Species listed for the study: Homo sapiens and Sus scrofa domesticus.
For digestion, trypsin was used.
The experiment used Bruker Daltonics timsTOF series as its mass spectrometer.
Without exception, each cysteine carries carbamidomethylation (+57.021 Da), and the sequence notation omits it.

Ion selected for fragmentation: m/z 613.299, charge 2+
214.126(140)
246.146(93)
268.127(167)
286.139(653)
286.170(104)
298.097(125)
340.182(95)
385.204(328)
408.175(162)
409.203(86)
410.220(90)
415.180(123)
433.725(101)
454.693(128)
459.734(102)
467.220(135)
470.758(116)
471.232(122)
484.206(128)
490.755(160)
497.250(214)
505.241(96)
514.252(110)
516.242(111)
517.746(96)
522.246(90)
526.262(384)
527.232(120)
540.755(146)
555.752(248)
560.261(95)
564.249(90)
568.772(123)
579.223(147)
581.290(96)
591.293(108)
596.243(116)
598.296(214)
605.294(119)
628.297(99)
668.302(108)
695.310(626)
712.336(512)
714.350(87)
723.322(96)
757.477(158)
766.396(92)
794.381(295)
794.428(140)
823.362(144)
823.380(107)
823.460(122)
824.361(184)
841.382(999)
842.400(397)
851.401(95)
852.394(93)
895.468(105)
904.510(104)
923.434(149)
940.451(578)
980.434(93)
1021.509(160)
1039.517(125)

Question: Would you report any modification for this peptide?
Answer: No, none to report.

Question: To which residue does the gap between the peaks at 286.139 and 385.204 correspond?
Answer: A gap of 99.065 fits valine (V), residue mass 99.068.

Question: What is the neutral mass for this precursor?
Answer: 1224.583 Da, where the mass equals 2 times (m/z − 1.00728).

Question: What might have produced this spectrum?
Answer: GEVVENTHNVGA
Probability: 99%

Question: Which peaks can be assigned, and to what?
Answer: y3 = 246.146; b3-H2O = 268.127; b3 = 286.139; b4 = 385.204; y5 = 497.250; b5 = 514.252; b11-NH3(2+) = 560.261; b11(2+) = 568.772; y6 = 598.296; b6 = 628.297; y7-NH3 = 695.310; y7 = 712.336; y8-H2O = 823.362; y8-NH3 = 824.361; y8 = 841.382; y9-NH3 = 923.434; y9 = 940.451; b9 = 980.434; y10-H2O = 1021.509; y10 = 1039.517

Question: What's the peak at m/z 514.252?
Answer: The signal at m/z 514.252 corresponds to b5, namely the first 5 residues (GEVVE), charge 1+.

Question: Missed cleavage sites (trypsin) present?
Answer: There are none.